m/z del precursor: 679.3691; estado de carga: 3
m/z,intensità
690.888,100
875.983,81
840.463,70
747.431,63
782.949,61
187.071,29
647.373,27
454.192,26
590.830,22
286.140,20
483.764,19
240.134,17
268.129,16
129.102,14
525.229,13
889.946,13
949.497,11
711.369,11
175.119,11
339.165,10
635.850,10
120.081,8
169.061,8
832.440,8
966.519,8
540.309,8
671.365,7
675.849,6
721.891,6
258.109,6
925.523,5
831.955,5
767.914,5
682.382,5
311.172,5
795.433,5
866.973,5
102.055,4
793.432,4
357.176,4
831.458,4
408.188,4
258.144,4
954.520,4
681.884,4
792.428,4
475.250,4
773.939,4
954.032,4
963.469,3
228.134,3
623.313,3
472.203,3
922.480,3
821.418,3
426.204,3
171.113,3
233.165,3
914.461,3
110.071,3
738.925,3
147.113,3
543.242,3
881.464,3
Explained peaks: a1 at 102.055 | imm(H) at 110.071 | b2-H2O at 169.061 | int(VA) at 171.113 | y1 at 175.119 | b2 at 187.071 | int(GVA) at 228.134 | int(ADA) at 258.109 | a3 at 258.144 | b3-H2O at 268.129 | b3 at 286.140 | b4-H2O at 339.165 | b4 at 357.176 | b5-H2O at 454.192 | b5 at 472.203 | y9-NH3 2+ at 475.250 | y9 2+ at 483.764 | b6-H2O at 525.229 | y10 2+ at 540.309 | b6 at 543.242 | y11 2+ at 590.830 | y12 2+ at 647.373 | y13-H2O 2+ at 681.884 | y13-NH3 2+ at 682.382 | y13 2+ at 690.888 | y14-NH3 2+ at 738.925 | y14 2+ at 747.431 | y15-H2O 2+ at 773.939 | y15 2+ at 782.949 | y16-H2O 2+ at 831.458 | y16-NH3 2+ at 831.955 | y16 2+ at 840.463 | y17-H2O 2+ at 866.973 | y17 2+ at 875.983 | b19-H2O 2+ at 922.480 | y18 2+ at 925.523 | y9-NH3 at 949.497 | y19 2+ at 954.032 | y9 at 966.519
Leading candidate: EGVADALSLTIPTGSGVHRR (very high)
Mods: none
Elemental formula: C86H146N28O29
Precursor mass error: +2.2 ppm
Intensity explained: 81%
Bond coverage: 12 of 19
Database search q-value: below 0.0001
Protein: Meso-diaminopimelate D-dehydrogenase (Amuc_0581, B2UPE1)
Measured neutral mass: 2035.085 Da
Residues whose order the peaks leave open: P12-R19

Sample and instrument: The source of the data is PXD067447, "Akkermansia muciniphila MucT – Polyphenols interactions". The material is from Akkermansia muciniphila ATCC BAA-835. The protein sample was treated with trypsin for digestion. Note that the data were acquired on Orbitrap Exploris 480 with HCD fragmentation.